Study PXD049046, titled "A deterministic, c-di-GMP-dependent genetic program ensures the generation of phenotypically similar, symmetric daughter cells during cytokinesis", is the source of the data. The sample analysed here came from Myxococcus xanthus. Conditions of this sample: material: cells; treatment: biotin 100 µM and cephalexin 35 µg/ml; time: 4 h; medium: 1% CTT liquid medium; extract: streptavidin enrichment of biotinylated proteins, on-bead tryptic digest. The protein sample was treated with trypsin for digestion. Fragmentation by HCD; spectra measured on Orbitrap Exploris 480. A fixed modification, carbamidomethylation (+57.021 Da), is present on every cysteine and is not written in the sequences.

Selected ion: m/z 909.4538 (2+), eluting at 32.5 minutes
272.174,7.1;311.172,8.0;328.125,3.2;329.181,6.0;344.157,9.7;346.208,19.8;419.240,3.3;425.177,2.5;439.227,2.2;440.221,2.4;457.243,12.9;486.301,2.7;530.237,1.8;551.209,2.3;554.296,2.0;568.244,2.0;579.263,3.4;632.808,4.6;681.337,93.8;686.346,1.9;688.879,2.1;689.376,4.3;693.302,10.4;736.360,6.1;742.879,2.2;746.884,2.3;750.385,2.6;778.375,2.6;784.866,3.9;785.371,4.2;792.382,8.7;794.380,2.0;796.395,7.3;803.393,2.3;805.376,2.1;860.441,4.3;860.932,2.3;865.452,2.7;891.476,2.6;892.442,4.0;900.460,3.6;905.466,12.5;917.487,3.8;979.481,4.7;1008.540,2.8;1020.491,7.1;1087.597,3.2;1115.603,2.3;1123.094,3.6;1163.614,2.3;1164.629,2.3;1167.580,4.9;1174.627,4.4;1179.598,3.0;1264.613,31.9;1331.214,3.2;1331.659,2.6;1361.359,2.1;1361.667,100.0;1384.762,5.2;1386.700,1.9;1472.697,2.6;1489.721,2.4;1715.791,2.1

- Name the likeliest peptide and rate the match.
  ITNQPPFDLVNCFPR
How sure: 99%

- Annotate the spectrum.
  y2 272.17
b3-H2O 311.17
b3 329.18
int(TNQ) 344.16
y3 419.24
b4-H2O 439.23
b4 457.24
b5 554.30
y4 579.26
y10++ 632.81
y11++ 681.34
int(PFDLVN) 686.35
y12-H2O++ 736.36
y6 792.38
y7 905.47
y8 1020.49
y10 1264.61
y11 1361.67
y12-NH3 1472.70
y12 1489.72

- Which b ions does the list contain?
  b3, b4 and b5.